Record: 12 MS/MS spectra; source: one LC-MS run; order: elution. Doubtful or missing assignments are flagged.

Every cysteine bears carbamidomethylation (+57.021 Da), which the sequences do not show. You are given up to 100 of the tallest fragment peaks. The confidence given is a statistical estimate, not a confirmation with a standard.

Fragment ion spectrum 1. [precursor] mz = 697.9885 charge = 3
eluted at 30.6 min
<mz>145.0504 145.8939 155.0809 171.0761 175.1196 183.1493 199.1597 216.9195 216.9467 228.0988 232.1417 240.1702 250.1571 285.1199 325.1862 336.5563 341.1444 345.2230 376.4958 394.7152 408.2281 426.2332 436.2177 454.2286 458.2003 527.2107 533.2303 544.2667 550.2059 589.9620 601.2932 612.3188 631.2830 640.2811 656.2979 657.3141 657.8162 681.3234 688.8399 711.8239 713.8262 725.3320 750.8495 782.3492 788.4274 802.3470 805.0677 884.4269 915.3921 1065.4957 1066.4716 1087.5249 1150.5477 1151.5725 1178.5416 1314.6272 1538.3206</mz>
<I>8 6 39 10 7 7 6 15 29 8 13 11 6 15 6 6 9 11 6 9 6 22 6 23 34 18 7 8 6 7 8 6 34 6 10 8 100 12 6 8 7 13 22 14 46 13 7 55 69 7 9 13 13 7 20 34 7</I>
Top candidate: unidentified

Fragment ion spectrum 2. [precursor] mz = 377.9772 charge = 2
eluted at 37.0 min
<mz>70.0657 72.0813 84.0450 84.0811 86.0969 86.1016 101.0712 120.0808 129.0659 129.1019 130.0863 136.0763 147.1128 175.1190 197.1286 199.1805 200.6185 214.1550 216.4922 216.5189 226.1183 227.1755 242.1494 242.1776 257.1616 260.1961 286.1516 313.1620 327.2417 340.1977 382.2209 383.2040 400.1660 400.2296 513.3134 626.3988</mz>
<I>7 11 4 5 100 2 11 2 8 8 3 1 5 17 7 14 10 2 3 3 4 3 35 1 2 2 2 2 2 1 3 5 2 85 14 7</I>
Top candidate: unidentified

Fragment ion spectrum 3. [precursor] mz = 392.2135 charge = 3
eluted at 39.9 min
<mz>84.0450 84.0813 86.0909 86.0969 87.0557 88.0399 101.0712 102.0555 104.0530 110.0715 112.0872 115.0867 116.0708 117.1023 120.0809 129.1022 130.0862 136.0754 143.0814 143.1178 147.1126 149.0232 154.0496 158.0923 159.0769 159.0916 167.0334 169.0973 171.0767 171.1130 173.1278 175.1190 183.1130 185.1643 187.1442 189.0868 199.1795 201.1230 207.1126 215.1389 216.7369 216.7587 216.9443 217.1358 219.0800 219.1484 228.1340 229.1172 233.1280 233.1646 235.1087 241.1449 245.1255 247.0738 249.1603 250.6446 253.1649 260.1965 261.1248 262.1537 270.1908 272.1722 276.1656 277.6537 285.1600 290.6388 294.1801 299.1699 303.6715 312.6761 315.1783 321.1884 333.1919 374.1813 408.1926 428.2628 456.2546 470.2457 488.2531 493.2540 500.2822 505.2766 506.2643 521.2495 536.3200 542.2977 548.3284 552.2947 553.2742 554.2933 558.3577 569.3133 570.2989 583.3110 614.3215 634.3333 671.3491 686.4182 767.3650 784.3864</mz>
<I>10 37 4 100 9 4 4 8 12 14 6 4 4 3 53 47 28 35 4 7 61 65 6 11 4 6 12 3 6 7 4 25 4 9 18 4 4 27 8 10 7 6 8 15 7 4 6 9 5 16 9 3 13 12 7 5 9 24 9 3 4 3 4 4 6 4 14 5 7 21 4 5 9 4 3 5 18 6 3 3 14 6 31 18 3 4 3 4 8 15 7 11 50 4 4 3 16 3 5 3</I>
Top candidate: IRGENVDMLK
How sure: 98%
Alternative assignments: -
Calculated mass: 1173.6176 Da
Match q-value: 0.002
Stretches of unproven order: I1-R2, G3-E4
Fragment matches: y1 +K at 147.1126, y2 +L at 260.1965, y4 +DM at 506.2643, b2 +IR at 270.1908, b4 +GE at 456.2546, b5 +N at 570.2989, b7 +VD at 784.3864, y1-H2O at 129.1022, y1-NH3 at 130.0862, y4-H2O at 488.2531, y4-NH3^2+ at 245.1255, b2-NH3 at 253.1649, b5-NH3 at 553.2742, b7-NH3 at 767.3650, a4 at 428.2628, E-H2O immonium at 84.0450, K-NH3 immonium at 84.0813, L/I immonium at 86.0969, N immonium at 87.0557, D immonium at 88.0399, E immonium at 102.0555, M immonium at 104.0530, R-NH3 immonium at 112.0872

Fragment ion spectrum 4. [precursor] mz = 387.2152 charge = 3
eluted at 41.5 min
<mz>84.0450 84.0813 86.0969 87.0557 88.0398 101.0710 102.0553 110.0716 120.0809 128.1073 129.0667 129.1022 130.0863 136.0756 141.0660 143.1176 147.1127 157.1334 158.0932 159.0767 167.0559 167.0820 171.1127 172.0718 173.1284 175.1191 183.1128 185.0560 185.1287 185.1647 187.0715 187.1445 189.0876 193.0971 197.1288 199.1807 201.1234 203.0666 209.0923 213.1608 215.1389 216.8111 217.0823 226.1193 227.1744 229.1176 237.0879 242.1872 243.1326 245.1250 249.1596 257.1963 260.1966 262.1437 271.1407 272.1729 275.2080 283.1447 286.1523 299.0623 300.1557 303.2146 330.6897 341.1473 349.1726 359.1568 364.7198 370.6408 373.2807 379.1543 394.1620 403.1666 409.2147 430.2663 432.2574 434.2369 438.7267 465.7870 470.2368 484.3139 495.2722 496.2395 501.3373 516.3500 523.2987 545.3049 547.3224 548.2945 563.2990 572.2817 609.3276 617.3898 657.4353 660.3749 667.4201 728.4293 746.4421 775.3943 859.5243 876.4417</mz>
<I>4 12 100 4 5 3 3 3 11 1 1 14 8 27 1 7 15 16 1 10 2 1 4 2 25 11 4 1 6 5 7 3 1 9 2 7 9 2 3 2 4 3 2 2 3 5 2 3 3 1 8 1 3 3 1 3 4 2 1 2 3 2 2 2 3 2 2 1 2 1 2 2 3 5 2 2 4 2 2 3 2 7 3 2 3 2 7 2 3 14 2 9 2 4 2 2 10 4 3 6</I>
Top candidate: VAITDLDEKR
How sure: 85%
Alternative assignments: something unlisted, 15%
Calculated mass: 1158.6245 Da
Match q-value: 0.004
Stretches of unproven order: V1-A2, L6-D7
Fragment matches: y1 +R at 175.1191, y2 +K at 303.2146, y3 +E at 432.2574, y5 +LD at 660.3749, y5^2+ at 330.6897, y6 +D at 775.3943, y7 +T at 876.4417, y7^2+ at 438.7267, y8^2+ +I at 495.2722, b2 +VA at 171.1127, y1-NH3 at 158.0932, a2 at 143.1176, E-H2O immonium at 84.0450, K-NH3 immonium at 84.0813, L/I immonium at 86.0969, D immonium at 88.0398, E immonium at 102.0553

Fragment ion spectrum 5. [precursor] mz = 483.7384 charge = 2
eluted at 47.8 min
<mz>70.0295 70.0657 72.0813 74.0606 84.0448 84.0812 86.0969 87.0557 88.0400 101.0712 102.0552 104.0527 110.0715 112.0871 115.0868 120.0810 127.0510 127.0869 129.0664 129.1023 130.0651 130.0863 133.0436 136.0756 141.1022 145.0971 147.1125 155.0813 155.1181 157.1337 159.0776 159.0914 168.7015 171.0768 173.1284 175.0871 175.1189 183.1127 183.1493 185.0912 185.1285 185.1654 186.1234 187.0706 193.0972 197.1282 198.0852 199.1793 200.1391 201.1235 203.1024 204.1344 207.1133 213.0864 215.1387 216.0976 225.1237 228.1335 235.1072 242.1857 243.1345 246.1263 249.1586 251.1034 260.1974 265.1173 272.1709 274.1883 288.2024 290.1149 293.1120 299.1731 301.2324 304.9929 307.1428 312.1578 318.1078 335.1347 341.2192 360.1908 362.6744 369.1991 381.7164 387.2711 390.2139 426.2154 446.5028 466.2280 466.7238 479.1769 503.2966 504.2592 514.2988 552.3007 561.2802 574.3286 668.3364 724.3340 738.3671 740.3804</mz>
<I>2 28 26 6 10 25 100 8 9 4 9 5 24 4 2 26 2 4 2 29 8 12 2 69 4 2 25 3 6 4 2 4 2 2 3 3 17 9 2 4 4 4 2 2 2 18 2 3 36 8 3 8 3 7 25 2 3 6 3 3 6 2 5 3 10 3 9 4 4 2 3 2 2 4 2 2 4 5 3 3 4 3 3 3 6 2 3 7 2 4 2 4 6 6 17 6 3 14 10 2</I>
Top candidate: ELYGNWGK
How sure: 90%
Alternative assignments: -
Calculated mass: 965.4607 Da
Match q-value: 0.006
Stretches of unproven order: E1-L2
Fragment matches: y1 +K at 147.1125, y2 +G at 204.1344, y3 +W at 390.2139, y4 +N at 504.2592, y5 +G at 561.2802, y6 +Y at 724.3340, y6^2+ at 362.6744, b2 +EL at 243.1345, y1-H2O at 129.1023, y1-NH3 at 130.0863, y2-H2O at 186.1234, b2-H2O at 225.1237, a1 at 102.0552, a2 at 215.1387, int YGN at 335.1347, E-H2O immonium at 84.0448, K-NH3 immonium at 84.0812, L/I immonium at 86.0969, N immonium at 87.0557, Y immonium at 136.0756, W immonium at 159.0914

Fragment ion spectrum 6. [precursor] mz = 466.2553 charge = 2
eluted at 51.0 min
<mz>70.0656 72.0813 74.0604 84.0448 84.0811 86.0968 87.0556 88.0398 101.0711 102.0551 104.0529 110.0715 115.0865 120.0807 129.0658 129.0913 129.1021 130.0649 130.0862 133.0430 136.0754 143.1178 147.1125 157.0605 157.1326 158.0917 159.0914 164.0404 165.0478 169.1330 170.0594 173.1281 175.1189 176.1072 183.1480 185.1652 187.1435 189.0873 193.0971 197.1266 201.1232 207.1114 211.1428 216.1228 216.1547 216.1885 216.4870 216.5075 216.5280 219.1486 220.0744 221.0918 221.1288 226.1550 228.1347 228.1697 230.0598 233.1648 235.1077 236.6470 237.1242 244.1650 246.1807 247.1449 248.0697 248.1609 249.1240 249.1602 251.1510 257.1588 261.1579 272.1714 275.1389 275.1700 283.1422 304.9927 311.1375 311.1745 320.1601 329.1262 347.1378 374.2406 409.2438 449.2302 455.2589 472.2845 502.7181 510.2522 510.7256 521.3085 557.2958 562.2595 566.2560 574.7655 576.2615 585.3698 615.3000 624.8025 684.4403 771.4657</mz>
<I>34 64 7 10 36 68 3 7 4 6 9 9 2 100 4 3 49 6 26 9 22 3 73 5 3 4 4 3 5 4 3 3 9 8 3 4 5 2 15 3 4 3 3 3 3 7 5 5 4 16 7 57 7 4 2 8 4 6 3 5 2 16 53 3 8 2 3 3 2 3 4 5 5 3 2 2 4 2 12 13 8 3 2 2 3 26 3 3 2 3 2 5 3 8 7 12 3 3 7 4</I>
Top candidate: unassigned

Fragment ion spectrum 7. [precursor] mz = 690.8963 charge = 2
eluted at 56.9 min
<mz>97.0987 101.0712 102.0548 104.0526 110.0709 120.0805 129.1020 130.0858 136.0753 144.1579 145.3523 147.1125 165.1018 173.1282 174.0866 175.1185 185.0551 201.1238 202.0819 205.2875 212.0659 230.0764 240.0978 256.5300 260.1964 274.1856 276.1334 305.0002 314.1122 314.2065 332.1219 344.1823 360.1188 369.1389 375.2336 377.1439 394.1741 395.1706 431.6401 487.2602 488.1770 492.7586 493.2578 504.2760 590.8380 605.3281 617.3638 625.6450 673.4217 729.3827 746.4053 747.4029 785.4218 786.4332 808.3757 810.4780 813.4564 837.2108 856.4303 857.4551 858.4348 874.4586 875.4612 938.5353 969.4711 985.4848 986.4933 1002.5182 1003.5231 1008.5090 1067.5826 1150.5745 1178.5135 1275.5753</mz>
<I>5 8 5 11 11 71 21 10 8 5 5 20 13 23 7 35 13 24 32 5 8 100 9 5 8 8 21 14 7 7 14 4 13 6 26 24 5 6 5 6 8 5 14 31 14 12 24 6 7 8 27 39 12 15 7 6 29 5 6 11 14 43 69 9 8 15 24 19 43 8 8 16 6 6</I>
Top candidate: SIIEGAHSAAALIK
How sure: 90%
Alternative assignments: -
Calculated mass: 1379.7773 Da
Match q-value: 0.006
Stretches of unproven order: S1-I2, G5-A6, S8-A11
Fragment matches: y1 +K at 147.1125, y2 +I at 260.1964, y7 at 673.4217, y8 +H at 810.4780, y10 +GA at 938.5353, y11 +E at 1067.5826, y12^2+ +I at 590.8380, b2 +SI at 201.1238, b3 +I at 314.2065, b11 at 1008.5090, y1-H2O at 129.1020, y1-NH3 at 130.0858, a2 at 173.1282, E immonium at 102.0548, H immonium at 110.0709

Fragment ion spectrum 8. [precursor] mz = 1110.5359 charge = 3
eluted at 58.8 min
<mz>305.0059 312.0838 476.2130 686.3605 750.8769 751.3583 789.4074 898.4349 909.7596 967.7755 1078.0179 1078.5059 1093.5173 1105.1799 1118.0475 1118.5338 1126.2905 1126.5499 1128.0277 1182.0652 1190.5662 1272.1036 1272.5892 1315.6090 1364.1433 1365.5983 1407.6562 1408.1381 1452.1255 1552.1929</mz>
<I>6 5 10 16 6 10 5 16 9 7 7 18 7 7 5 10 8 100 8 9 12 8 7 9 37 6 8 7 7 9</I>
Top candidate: none found

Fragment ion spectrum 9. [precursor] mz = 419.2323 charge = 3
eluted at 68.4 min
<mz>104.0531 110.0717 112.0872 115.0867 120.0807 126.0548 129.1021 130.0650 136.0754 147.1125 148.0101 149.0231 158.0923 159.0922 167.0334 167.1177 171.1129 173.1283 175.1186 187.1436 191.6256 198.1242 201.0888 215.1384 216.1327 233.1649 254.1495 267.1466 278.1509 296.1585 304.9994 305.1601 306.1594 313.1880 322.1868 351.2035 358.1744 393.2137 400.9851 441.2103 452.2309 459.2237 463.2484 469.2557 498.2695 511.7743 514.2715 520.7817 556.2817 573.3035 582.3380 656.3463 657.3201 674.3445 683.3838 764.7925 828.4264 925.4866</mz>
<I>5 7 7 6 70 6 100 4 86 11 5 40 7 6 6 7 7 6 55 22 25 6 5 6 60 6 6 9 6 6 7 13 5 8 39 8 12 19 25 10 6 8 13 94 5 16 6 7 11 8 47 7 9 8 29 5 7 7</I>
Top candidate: SKPPYTLFFR
How sure: 95%
Alternative assignments: -
Calculated mass: 1254.6761 Da
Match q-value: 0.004
Stretches of unproven order: S1-K2, P4-Y5
Fragment matches: y1 +R at 175.1186, y2 +F at 322.1868, y3 +F at 469.2557, y4 +L at 582.3380, y5 +T at 683.3838, y8^2+ +PPY at 520.7817, b2 +SK at 216.1327, b3 +P at 313.1880, b5 +PY at 573.3035, b6 +T at 674.3445, y1-NH3 at 158.0923, y2-NH3 at 305.1601, y3-NH3 at 452.2309, y6-H2O at 828.4264, y7-H2O at 925.4866, y7-H2O^2+ at 463.2484, y8-H2O^2+ at 511.7743, b2-H2O at 198.1242, b3-NH3 at 296.1585, b4-NH3 at 393.2137, b5-NH3 at 556.2817, b5-H2O^2+ at 278.1509, b6-H2O at 656.3463, b6-NH3 at 657.3201, int TL-CO at 187.1436, int TL at 215.1384, int PPY at 358.1744, int PPYT at 459.2237, R-NH3 immonium at 112.0872, F immonium at 120.0807, Y immonium at 136.0754

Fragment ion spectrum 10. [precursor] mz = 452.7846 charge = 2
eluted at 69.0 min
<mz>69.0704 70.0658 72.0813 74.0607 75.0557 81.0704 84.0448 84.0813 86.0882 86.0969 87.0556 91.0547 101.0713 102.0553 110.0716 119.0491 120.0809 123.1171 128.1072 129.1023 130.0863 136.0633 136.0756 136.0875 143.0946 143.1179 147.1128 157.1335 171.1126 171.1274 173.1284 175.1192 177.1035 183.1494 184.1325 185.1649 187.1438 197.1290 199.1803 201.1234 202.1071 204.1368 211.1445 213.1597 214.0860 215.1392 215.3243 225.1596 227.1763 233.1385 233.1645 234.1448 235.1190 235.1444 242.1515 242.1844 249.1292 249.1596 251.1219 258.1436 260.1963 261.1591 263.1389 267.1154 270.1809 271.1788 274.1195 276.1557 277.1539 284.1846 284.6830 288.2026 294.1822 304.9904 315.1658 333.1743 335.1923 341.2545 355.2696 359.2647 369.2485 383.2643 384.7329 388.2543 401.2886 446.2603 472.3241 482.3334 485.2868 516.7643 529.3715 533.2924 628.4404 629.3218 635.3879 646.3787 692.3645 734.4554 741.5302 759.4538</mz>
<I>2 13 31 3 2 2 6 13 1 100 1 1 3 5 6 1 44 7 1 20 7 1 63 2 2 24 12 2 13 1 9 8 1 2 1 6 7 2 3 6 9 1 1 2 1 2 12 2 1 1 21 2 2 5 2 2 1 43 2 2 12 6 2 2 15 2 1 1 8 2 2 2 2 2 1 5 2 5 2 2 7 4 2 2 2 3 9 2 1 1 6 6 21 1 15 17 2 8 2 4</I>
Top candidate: GIVYALLR
How sure: 85%
Alternative assignments: something unlisted, 15%
Calculated mass: 903.5542 Da
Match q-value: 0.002
Stretches of unproven order: G1-I2
Fragment matches: y1 +R at 175.1192, y2 +L at 288.2026, y3 +L at 401.2886, y4 +A at 472.3241, y5 +Y at 635.3879, y6 +V at 734.4554, b2 +GI at 171.1126, b3 +V at 270.1809, y2-NH3 at 271.1788, a2 at 143.1179, a3 at 242.1844, V immonium at 72.0813, L/I immonium at 86.0969, Y immonium at 136.0756

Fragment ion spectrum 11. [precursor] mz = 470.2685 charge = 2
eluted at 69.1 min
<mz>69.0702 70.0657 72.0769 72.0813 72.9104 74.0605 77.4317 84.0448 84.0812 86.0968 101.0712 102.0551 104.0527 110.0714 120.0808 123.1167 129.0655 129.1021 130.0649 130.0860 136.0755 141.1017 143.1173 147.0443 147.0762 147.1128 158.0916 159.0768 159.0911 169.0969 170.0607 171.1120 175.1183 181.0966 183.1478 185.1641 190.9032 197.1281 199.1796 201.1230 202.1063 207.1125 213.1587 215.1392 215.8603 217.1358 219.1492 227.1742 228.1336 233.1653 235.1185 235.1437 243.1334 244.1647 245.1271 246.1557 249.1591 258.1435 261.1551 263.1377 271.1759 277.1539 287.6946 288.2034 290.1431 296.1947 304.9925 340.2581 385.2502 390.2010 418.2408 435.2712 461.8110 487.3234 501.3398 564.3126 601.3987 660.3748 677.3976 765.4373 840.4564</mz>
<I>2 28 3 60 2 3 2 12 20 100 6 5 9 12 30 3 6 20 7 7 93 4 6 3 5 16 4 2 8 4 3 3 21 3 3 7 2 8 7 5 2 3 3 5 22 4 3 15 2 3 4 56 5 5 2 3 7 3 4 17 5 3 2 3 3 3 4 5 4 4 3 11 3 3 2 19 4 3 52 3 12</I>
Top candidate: VYLEFIR
How sure: 95%
Alternative assignments: -
Calculated mass: 938.5226 Da
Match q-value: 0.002
Stretches of unproven order: none
Fragment matches: y1 +R at 175.1183, y2 +I at 288.2034, y3 +F at 435.2712, y4 +E at 564.3126, y5 +L at 677.3976, y6 +Y at 840.4564, b2 +VY at 263.1377, y1-NH3 at 158.0916, y2-NH3 at 271.1759, y3-NH3 at 418.2408, y5-NH3 at 660.3748, b2-H2O at 245.1271, a2 at 235.1437, int LE-CO at 215.1392, int LE at 243.1334, int YL-CO at 249.1591, int YL at 277.1539, int LEF at 390.2010, V immonium at 72.0813, E-H2O immonium at 84.0448, L/I immonium at 86.0968, E immonium at 102.0551, F immonium at 120.0808, Y immonium at 136.0755

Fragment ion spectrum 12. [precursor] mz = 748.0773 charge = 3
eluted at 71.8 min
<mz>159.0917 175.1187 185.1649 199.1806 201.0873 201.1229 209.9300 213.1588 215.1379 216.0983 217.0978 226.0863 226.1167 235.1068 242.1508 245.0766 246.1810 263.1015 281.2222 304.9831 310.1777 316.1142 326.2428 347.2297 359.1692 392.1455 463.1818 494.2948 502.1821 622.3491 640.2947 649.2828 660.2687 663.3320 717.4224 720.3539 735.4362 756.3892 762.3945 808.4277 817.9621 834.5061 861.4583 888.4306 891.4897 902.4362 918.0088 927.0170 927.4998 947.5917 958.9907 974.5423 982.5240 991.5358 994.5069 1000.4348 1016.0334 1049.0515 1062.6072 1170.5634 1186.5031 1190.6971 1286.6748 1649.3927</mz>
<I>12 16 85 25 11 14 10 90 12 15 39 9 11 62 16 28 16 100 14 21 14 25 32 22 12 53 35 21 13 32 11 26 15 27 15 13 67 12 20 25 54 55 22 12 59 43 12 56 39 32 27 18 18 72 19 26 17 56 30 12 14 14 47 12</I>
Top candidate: IVILGMSQNPSQIVVTDKDGK
How sure: 90%
Alternative assignments: -
Calculated mass: 2241.2039 Da
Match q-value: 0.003
Stretches of unproven order: I1-V2, G5-M6, S7-N9, P10-Q12, T16-K21
Fragment matches: y6 at 663.3320, y7 +V at 762.3945, y8 +V at 861.4583, y9 +I at 974.5423, y12 +PSQ at 1286.6748, y15^2+ +SQN at 808.4277, y17^2+ +GM at 902.4362, y18^2+ +L at 958.9907, b2 +IV at 213.1588, b3 +I at 326.2428, y14-NH3^2+ at 756.3892, a2 at 185.1649

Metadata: The enzyme used for digestion was trypsin. Fragmentation was carried out by HCD, with Q Exactive HF-X as the instrument.